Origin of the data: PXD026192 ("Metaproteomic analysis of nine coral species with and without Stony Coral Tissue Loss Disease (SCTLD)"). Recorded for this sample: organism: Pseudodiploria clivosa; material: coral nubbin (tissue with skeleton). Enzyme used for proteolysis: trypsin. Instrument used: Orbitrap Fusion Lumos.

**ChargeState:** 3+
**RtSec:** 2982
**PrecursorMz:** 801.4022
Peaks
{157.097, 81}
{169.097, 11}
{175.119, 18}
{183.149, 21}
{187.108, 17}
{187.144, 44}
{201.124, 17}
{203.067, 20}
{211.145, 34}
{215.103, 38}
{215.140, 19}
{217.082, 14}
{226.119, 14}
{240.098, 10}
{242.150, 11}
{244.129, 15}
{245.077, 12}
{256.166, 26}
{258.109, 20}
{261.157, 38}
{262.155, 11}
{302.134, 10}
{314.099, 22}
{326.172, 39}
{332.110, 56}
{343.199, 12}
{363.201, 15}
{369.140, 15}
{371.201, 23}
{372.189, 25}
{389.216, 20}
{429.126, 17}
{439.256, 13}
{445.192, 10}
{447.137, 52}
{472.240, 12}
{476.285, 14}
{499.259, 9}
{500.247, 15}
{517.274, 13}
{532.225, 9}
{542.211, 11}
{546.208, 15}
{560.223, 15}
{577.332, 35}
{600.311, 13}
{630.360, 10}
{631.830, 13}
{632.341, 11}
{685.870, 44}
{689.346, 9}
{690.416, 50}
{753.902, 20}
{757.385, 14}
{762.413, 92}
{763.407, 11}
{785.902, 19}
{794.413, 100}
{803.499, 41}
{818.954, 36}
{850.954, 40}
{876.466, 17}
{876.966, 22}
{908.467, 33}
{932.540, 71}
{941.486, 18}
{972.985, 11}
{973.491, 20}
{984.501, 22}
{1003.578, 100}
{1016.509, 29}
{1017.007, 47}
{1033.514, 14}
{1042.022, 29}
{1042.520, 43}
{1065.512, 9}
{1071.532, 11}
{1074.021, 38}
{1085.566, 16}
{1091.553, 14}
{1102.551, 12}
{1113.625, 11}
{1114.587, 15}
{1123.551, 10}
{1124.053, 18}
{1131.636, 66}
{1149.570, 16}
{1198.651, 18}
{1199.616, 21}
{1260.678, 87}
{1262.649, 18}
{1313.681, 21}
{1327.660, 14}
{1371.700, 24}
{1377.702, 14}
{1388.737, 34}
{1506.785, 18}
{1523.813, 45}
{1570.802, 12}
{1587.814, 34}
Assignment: GVVDSEDLPLN[+0.9840]ISREM[+15.9949]LQQNK
Assignment confidence: 99%
Mods: deamidation on N11 and oxidation on M16
Elemental formula: C100H168N28O38S
Error: +2.2 ppm
Explained intensity: 51%
Measured neutral mass: 2401.185 Da
Residues whose order the peaks leave open: G1-V2, P9-L10, S13-M16, N20-K21
Fragment annotation:
* 157.097 = b2
* 244.129 = y2-NH3
* 256.166 = b3
* 261.157 = y2
* 302.134 = int VDS
* 314.099 = int DSE-H2O
* 326.172 = int DLP
* 332.110 = int DSE
* 372.189 = y3-NH3
* 389.216 = y3
* 439.256 = int DLPL
* 445.192 = int SEDL
* 447.137 = int DSED
* 500.247 = y4-NH3
* 517.274 = y4
* 630.360 = y5
* 631.830 = y10++
* 689.346 = y11++
* 762.413 = y13-CH4SO++
* 785.902 = y13-NH3++
* 794.413 = y13++
* 818.954 = y14-CH4SO++
* 850.954 = y14++
* 876.466 = y15-CH4SO++
* 876.966 = y15-CH4SO++ isotope
* 908.467 = y15++
* 972.985 = y16++
* 973.491 = y16++ isotope
* 984.501 = y17-CH4SO++
* 1016.509 = y17++
* 1017.007 = y17++ isotope
* 1042.022 = y18-CH4SO++
* 1042.520 = y18-CH4SO++ isotope
* 1065.512 = y18-NH3++
* 1071.532 = b19++
* 1074.021 = y18++
* 1085.566 = y9-CH4SO
* 1091.553 = y19-CH4SO++
* 1123.551 = y19++
* 1124.053 = y19++ isotope
* 1149.570 = y9
* 1198.651 = y10-CH4SO
* 1262.649 = y10
* 1313.681 = y11-CH4SO
* 1523.813 = y13-CH4SO
* 1570.802 = y13-NH3
* 1587.814 = y13